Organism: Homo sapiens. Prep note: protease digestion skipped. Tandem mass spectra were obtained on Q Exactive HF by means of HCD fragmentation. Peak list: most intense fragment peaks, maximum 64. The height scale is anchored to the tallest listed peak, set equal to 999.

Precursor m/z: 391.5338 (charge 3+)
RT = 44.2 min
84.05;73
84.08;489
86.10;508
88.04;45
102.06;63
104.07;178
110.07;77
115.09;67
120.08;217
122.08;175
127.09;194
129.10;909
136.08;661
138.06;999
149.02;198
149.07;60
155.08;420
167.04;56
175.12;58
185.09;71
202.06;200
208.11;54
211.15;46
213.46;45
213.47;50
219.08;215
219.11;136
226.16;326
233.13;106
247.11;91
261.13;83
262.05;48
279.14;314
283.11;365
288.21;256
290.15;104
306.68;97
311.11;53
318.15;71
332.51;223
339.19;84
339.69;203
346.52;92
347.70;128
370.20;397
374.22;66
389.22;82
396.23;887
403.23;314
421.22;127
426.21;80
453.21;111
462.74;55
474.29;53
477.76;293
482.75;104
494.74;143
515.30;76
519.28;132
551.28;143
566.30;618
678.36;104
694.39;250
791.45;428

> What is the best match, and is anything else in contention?
1. AM[Oxidation]YPKYDRI (very strong, 99%)

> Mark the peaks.
84.08 K-NH3 immonium
86.10 L/I immonium
88.04 D immonium
136.08 Y immonium
155.08 b2-CH4SO
219.08 b2
288.21 y2
318.15 b3-CH4SO
339.19 y5-NH3²⁺
347.70 y5²⁺
370.20 parent-CH4SO³⁺
389.22 YPK internal
396.23 y6²⁺
403.23 y3
477.76 y7²⁺
519.28 y8-CH4SO²⁺
551.28 y8²⁺
566.30 y4
694.39 y5
791.45 y6

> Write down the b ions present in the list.
b2.